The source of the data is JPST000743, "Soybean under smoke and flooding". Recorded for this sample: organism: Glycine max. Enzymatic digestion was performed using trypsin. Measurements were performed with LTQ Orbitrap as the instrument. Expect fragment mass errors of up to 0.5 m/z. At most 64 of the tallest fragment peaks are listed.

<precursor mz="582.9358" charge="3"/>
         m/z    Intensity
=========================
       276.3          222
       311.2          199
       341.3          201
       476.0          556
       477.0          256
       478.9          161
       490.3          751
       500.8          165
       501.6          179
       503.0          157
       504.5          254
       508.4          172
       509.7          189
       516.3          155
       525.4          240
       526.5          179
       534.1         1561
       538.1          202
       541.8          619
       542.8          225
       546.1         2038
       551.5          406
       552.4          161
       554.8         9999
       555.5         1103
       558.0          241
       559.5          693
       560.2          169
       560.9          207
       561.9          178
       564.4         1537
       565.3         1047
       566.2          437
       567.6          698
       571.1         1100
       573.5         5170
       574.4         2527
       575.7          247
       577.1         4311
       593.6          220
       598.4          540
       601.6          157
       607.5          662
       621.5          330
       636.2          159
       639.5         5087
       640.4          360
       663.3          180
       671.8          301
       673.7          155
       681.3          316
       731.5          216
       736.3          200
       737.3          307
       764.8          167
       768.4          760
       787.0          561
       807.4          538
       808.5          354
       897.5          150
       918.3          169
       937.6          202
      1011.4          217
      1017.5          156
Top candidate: HTETGIPNESFEETR
Reliability: very high
Modifications: none; Calculated monoisotopic mass: 1745.7857 Da; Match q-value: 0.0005
Interpreted peaks: 276.3 is y2+ +TR | 768.4 is y6+ | 1011.4 is y8+ +NE | 554.8 is y9++ +P | 639.5 is b6+ | 490.3 is b9++ +PNE | 607.5 is b11++ +SF | 671.8 is b12++ +E | 787.0 is b14++ +ET | 534.1 is y4+ or b10++ | 546.1 is y9-H2O++ or y9-NH3++ | 577.1 is precursor-H2O+++ | 640.4 is b6+ 13C